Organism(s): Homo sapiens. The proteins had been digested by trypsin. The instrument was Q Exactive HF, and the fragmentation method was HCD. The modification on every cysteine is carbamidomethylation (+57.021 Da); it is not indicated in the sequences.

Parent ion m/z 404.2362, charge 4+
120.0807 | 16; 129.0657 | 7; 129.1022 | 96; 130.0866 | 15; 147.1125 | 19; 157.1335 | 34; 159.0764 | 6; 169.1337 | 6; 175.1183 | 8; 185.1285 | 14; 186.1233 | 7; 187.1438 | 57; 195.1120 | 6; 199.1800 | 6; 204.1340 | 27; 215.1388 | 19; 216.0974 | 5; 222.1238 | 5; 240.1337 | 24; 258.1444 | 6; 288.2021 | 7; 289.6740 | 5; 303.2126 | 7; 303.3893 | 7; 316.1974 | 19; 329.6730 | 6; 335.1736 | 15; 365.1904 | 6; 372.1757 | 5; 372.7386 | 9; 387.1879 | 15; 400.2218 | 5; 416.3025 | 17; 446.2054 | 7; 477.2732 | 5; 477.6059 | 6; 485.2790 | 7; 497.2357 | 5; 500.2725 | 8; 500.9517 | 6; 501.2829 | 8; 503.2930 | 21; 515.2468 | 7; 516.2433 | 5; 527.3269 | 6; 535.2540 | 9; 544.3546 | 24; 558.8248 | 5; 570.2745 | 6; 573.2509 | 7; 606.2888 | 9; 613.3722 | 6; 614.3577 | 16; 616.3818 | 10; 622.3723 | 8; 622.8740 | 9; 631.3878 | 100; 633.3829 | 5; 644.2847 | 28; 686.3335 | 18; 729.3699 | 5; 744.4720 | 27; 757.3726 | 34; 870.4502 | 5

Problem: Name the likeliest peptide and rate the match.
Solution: {"LAGEKEELLSQIRK": "99%"}

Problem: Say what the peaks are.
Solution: 631.3878 = y5, 129.1022 = y1-H2O, 157.1335 = a2, 757.3726 = b7, 744.4720 = y6, 544.3546 = y4, 240.1337 = EK-H2O internal, 316.1974 = y5²⁺, 147.1125 = y1, 416.3025 = y3, 614.3577 = y5-NH3, 387.1879 = EKE internal, 130.0866 = y1-NH3, 185.1285 = b2, 372.7386 = y6²⁺, 622.8740 = y10²⁺+i, 622.3723 = y10²⁺, 500.2725 = KEEL internal, 501.2829 = y13³⁺+i, 303.2126 = y2, 129.0657 = AG internal, 485.2790 = SQIR internal, 613.3722 = y5-H2O, 258.1444 = EK internal, 500.9517 = y13³⁺, 527.3269 = y4-NH3, 477.6059 = y12³⁺+i, 477.2732 = y12³⁺, 870.4502 = b8, 216.0974 = SQ internal, 372.1757 = EEL internal

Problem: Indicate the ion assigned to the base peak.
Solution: Peak at m/z 631.3878, assigned y5: the last 5 residues (SQIRK), charge 1+.

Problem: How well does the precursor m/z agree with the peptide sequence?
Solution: The m/z should be 404.2360 in theory, so the error is +0.5 ppm.